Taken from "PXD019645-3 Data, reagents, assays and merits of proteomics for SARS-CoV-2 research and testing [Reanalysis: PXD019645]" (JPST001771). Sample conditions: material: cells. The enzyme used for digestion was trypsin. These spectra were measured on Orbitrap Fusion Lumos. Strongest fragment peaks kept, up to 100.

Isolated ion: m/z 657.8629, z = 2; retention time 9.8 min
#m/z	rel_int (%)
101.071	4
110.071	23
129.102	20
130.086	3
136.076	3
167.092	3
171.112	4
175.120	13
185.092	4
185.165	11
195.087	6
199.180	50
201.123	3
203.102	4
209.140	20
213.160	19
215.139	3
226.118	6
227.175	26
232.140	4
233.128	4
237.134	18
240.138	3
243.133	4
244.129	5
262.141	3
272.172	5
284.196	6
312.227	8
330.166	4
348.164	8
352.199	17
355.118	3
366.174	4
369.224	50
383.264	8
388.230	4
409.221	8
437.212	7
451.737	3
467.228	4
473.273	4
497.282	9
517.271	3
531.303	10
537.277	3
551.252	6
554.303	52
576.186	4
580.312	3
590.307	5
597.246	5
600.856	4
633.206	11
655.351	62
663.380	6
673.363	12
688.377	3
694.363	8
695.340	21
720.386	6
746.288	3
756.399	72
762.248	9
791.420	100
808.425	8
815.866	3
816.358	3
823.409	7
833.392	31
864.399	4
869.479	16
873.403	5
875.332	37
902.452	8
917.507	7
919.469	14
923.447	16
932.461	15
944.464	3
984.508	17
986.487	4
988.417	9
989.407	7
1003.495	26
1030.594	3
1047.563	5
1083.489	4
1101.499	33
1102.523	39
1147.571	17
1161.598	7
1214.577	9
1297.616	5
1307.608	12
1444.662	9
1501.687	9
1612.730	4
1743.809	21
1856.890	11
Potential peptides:
  VLVAVC(cam)GVEGGVR: very high, 99%
Mods: carbamidomethylation on C6 | Intensity explained: 18% | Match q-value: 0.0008 | Neutral mass: 1313.711 Da | Order taken from the database: V1-L2, G7-V8, G11-V12
Matched peaks: y1 = 175.120; a2 = 185.165; b2 = 213.160; b3 = 312.227; b4 = 383.264; y4 = 388.230; y5 = 517.271; y7-H2O = 655.351; y7 = 673.363; y8-NH3 = 816.358; y8 = 833.392; y9 = 932.461; b10 = 984.508; y10 = 1003.495